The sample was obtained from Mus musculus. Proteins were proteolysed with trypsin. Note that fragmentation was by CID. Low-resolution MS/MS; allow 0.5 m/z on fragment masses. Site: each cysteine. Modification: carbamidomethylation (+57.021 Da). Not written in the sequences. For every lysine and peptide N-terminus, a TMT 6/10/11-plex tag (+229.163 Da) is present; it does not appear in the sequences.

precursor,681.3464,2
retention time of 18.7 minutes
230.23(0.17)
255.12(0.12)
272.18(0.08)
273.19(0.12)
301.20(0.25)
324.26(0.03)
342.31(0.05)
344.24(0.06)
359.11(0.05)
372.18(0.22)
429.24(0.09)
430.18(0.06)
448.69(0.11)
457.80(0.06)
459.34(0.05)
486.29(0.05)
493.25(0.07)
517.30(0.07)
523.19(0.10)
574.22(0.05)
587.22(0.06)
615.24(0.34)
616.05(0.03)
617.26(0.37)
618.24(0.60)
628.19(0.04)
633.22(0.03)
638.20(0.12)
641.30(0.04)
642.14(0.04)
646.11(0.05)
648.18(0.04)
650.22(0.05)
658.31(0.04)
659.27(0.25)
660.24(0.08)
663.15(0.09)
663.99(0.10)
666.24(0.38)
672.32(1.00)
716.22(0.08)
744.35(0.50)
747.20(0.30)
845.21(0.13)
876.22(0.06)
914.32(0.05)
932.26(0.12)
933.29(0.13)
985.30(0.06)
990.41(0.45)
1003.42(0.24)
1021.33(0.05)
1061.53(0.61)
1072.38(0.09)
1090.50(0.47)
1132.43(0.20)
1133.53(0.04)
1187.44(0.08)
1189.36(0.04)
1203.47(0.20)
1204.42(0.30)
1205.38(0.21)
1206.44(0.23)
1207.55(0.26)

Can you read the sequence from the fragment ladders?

The precursor has m/z 681.3464 and charge 2+, which gives a neutral mass of 1360.678 Da.

y-ion ladder, read starting at the C-terminus, from H2O plus a proton (19.018):
y2 272.18: +253.16 = a gap, perhaps P + R
y3 359.11: +86.93 = S
y4 430.18: +71.07 = A
y5 517.30: +87.12 = S
y6 618.24: +100.94 = T
y7 747.20: +128.96 = E
y8 876.22: +129.02 = E
y9 933.29: +57.07 = G
y10 990.41: +57.12 = G
y11 1061.53: +71.12 = A
From the final y ion to the full peptide (MH+): 300.16 = A with the terminal +229.16

b series, N-terminal end first, starting from the mass of a proton (1.007):
b1 301.20: +300.19 = A with the terminal +229.16
b2 372.18: +70.98 = A
b3 429.24: +57.06 = G
b4 486.29: +57.05 = G
b5 615.24: +128.95 = E
b6 744.35: +129.11 = E
b7 845.21: +100.86 = T
b8 932.26: +87.05 = S
b9 1003.42: +71.16 = A
b10 1090.50: +87.08 = S
b11 1187.44: +96.94 = P
Taking water and the last b ion from MH+ leaves 156.23 = R

The peptide AAGGEETSASPR is the match, with a theoretical mass of 1360.679 Da.

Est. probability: 0.99
Marked peaks: y2-NH3 = 255.12, y2 = 272.18, a1 = 273.19, b1 = 301.20, a2 = 344.24, y3 = 359.11, b2 = 372.18, b3 = 429.24, y4 = 430.18, b4 = 486.29, y5 = 517.30, a5 = 587.22, b5 = 615.24, b5+i = 616.05, y6 = 618.24, prec-H2O^2 = 672.32, b6 = 744.35, y7 = 747.20, b7 = 845.21, y8 = 876.22, b8-H2O = 914.32, b8 = 932.26, y9 = 933.29, y10 = 990.41, b9 = 1003.42, y11 = 1061.53, b10-H2O = 1072.38, b10 = 1090.50, b11 = 1187.44